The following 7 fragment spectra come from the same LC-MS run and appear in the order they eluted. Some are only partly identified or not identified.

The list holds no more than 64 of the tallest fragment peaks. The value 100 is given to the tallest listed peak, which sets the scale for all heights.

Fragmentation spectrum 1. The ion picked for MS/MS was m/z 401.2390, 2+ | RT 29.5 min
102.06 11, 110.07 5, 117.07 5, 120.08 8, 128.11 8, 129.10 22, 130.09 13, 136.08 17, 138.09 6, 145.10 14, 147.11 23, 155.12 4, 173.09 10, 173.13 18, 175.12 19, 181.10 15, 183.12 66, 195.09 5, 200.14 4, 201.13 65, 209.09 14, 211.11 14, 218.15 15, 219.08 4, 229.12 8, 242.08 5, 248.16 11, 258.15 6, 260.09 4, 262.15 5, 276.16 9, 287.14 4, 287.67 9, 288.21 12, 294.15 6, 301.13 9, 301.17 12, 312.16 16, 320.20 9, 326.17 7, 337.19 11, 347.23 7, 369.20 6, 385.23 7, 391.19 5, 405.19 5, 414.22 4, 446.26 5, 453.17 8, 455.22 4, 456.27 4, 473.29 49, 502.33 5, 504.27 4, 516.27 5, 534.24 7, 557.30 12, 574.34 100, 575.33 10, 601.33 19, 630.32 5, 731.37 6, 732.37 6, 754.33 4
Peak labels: no assignments
Possible peptides: not identified

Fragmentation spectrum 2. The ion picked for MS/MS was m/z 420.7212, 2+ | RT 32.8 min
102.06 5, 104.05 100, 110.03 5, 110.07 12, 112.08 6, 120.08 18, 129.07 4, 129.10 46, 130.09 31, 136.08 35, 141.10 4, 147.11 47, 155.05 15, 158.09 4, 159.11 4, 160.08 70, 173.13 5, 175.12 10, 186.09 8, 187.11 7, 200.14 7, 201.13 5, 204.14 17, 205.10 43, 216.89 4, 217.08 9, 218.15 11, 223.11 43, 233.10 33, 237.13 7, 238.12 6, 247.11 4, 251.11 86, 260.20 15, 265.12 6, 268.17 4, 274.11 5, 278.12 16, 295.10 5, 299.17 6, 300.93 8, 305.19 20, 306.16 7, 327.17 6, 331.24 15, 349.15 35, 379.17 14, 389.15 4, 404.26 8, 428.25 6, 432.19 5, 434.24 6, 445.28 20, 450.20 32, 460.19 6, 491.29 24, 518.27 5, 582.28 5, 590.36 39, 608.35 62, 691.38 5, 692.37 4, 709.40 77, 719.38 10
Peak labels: 147.11 y1; 260.20 y2; 331.24 y3; 445.28 y4; 608.35 y5; 709.40 y6; 233.10 b2; 129.10 y1-H2O; 130.09 y1-NH3; 428.25 y4-NH3; 691.38 y6-H2O; 692.37 y6-NH3; 205.10 a2; 158.09 int. NA-CO; 186.09 int. NA; 237.13 int. TY-CO; 247.11 int. TY-H2O; 265.12 int. TY; 278.12 int. YN; 299.17 int. NAI; 349.15 int. YNA; 379.17 int. TYN; 450.20 int. TYNA; 104.05 imm(M); 136.08 imm(Y)
Possible peptides: {"MTYNAIK": "fairly high, 90%"}
Molecular formula: C37H61N9O11S
Mass error: +8.0 ppm
Bonds covered: 6 of 6
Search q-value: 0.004

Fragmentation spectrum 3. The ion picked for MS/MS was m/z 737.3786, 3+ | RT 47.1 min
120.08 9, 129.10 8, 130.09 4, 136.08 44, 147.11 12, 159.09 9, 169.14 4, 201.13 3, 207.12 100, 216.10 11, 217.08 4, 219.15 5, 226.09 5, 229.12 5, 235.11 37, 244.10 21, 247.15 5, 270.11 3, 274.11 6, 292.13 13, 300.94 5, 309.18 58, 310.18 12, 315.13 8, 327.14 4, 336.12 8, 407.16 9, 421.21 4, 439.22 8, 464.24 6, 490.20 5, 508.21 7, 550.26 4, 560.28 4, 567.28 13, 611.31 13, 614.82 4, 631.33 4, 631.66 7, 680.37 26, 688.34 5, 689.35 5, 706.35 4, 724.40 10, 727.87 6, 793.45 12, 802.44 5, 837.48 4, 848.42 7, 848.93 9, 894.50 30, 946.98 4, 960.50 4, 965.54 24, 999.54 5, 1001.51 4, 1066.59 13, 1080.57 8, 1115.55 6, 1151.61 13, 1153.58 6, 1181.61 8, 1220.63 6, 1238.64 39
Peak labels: 147.11 y1; 464.24 y4; 611.31 y5; 724.40 y6; 837.48 y7; 965.54 y8; 1080.57 y9; 1151.61 y10; 129.10 y1-H2O; 130.09 y1-NH3; 120.08 imm(F)
Possible peptides: {"KESVDTRNEADQLIFSTEK": "fairly high, 90%"}
Molecular formula: C93H152N26O36
Mass error: +12.5 ppm
Bonds covered: 8 of 18
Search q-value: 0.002
Further peaks fit a co-eluting peptide: AYGDTATILQEYK, charge 2, m/z 736.88; its peaks: 235.11 b2; 292.13 b3; 310.18 y2; 407.16 b4; 439.22 y3; 508.21 b5; 567.28 y4; 680.37 y5; 793.45 y6; 894.50 y7; 1066.59 y9; 1181.61 y10; 1238.64 y11

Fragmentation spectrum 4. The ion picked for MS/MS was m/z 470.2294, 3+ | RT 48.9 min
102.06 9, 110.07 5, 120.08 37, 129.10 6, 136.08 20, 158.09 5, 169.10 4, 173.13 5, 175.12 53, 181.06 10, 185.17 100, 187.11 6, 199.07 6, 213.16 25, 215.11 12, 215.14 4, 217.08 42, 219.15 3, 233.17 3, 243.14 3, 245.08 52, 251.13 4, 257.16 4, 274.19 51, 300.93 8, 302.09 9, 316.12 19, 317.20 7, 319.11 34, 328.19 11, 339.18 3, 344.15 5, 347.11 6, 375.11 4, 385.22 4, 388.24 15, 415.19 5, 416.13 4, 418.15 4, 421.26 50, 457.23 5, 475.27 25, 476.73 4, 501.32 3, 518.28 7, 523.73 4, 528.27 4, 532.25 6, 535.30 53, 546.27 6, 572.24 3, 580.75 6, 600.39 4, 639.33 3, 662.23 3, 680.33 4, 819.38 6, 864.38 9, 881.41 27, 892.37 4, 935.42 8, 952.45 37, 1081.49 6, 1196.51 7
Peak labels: no assignments
Possible peptides: unknown

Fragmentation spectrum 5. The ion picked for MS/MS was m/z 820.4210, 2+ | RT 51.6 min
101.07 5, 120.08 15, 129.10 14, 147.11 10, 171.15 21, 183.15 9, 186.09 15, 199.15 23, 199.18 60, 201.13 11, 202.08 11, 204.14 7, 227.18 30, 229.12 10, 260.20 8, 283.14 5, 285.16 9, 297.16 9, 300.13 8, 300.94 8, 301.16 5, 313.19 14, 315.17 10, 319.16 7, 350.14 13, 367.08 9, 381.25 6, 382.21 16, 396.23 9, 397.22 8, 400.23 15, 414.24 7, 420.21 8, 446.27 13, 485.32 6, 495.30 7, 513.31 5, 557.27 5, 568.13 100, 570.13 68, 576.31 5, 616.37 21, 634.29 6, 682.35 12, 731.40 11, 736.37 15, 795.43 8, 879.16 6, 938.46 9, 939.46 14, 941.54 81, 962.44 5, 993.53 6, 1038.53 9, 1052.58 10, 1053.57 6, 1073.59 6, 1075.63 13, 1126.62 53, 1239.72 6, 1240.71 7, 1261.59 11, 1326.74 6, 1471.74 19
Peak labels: no assignments
Possible peptides: unassigned

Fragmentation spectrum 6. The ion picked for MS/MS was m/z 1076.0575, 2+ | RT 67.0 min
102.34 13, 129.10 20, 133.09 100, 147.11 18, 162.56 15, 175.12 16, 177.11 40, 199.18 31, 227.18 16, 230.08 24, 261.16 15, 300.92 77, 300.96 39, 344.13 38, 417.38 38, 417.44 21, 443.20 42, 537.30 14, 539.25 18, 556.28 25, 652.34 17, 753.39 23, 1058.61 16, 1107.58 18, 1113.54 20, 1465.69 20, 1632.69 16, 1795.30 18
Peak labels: 147.11 y1; 261.16 y2; 537.30 y4; 652.34 y5; 753.39 y6; 1113.54 y9; 230.08 b2; 344.13 b3; 443.20 b4; 556.28 b5; 129.10 y1-H2O; 1465.69 y12-NH3; 539.25 b5-NH3
Possible peptides: {"DNNVLIQQIM[Oxidation]NVTDYLNK": "fairly high, 90%"}
Molecular formula: C92H151N25O32S
Mass error: +15.2 ppm
Bonds covered: 10 of 17
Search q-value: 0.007
Protein: Uncharacterized protein (KIJ07_06575, A0ABS7V425)

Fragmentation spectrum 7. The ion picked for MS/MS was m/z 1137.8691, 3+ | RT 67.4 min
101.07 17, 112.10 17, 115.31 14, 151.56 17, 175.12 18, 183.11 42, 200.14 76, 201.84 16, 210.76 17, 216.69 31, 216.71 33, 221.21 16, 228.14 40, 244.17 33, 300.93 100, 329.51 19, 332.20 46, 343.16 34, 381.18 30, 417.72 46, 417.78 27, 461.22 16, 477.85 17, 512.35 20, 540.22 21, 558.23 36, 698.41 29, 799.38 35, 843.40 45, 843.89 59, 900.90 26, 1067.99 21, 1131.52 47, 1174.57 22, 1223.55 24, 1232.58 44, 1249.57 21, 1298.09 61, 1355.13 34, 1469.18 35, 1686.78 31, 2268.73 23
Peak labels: no assignments
Possible peptides: no reliable match

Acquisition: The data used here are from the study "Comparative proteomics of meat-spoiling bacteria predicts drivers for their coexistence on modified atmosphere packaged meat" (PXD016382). The sample: material: bacterial cells; medium: meat simulation medium; time: exponential growth phase. The sample was digested using trypsin. These are HCD spectra acquired on Q Exactive HF-X.